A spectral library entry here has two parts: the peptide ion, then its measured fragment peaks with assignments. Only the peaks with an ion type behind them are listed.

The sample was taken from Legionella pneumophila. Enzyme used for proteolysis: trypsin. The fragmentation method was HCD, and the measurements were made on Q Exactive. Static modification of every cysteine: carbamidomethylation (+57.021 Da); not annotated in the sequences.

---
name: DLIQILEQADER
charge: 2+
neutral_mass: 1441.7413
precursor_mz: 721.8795
mz_values: [101.071, 102.055, 175.119, 199.180, 201.123, 215.139, 227.175, 229.118, 242.150, 243.134, 304.161, 342.202, 355.234, 419.188, 470.261, 490.225, 542.275, 583.345, 618.284, 747.327, 860.410, 973.495, 1084.528, 1101.554]
intensity_values: [12, 8, 17, 9, 56, 19, 9, 81, 44, 11, 42, 41, 10, 9, 27, 11, 10, 16, 27, 51, 100, 70, 16, 38]
label: ["immonium Q", "immonium E", "y1", "int LI-CO", "a2", "int LE-CO", "int LI", "b2", "int IQ", "int LE", "y2", "b3", "int LIQ", "y3", "b4", "y4", "y9-H2O++", "b5", "y5", "y6", "y7", "y8", "y9-NH3", "y9"]
P(correct): 99%

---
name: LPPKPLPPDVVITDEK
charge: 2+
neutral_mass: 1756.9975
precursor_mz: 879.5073
mz_values: [129.102, 147.113, 183.149, 211.144, 226.155, 258.145, 276.155, 290.186, 308.197, 323.208, 391.182, 436.292, 492.230, 533.345, 556.795, 577.352, 605.314, 621.361, 646.429, 774.440, 803.452, 822.964, 870.501, 1112.583, 1153.697, 1322.720, 1450.814, 1482.855, 1547.868]
intensity_values: [22, 7, 53, 48, 42, 11, 18, 7, 6, 79, 6, 17, 12, 13, 14, 5, 7, 5, 13, 9, 9, 100, 8, 51, 6, 80, 7, 6, 39]
label: ["y1-H2O", "y1", "a2", "b2", "int PK", "y2-H2O", "y2", "b3-H2O", "b3", "int PPK", "y3", "b4", "y4", "b5", "y10++", "b11++", "y5", "int PPDVVI", "b6", "y14++", "y7", "y15++", "parent-H2O++", "y10", "b11", "y12", "y13", "b14", "y14"]
P(correct): 99%